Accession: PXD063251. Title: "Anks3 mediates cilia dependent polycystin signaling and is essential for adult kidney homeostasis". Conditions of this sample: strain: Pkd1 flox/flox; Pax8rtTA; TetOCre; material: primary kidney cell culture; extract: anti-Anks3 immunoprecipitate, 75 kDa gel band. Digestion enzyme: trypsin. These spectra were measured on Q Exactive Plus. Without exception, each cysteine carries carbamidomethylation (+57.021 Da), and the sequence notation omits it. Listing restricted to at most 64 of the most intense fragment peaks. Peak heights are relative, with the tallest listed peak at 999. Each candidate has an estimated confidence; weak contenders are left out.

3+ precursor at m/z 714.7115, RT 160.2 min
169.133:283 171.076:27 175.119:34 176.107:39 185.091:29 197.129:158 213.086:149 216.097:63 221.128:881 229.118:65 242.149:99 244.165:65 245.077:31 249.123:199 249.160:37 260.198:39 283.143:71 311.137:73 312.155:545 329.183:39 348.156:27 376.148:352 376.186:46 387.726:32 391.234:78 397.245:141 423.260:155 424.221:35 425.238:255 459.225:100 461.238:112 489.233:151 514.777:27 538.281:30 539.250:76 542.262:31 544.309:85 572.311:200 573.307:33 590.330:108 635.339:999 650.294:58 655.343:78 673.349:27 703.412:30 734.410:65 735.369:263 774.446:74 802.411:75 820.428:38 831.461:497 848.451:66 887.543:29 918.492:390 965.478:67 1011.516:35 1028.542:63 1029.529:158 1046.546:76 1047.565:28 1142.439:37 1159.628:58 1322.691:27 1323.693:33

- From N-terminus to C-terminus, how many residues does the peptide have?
  18 residues.

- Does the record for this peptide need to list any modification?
  None to report.

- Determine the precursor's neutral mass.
  Mass (neutral) 2141.113 Da, computed as (m/z − 1.00728) × 3.

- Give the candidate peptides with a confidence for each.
  TFPVDIFYLQSPVPDYIK, 99%

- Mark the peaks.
  169.13 int(PV-CO); 185.09 int(SP); 197.13 int(PV); 213.09 int(PD); 216.10 int(QS); 221.13 a2; 229.12 int(DI); 242.15 int(LQ); 249.12 b2; 260.20 y2; 283.14 int(FY-CO); 311.14 int(FY); 312.16 int(PVD); 329.18 int(LQS); 376.15 int(PDY); 376.19 int(DIF); 423.26 y3; 424.22 int(IFY); 425.24 int(PVDI); 459.23 int(FPVD); 489.23 int(PDYI); 514.78 y9-H2O^2; 538.28 y4; 539.25 int(DIFY); 542.26 b5-H2O; 572.31 int(PVDIF); 635.34 y5; 655.34 b6-H2O; 673.35 b6; 734.41 y6; 735.37 int(PVDIFY); 802.41 b7-H2O; 820.43 b7; 831.46 y7; 918.49 y8; 965.48 b8-H2O; 1028.54 y9-H2O; 1029.53 y9-NH3; 1046.55 y9; 1159.63 y10; 1322.69 y11; 1323.69 y11 M+1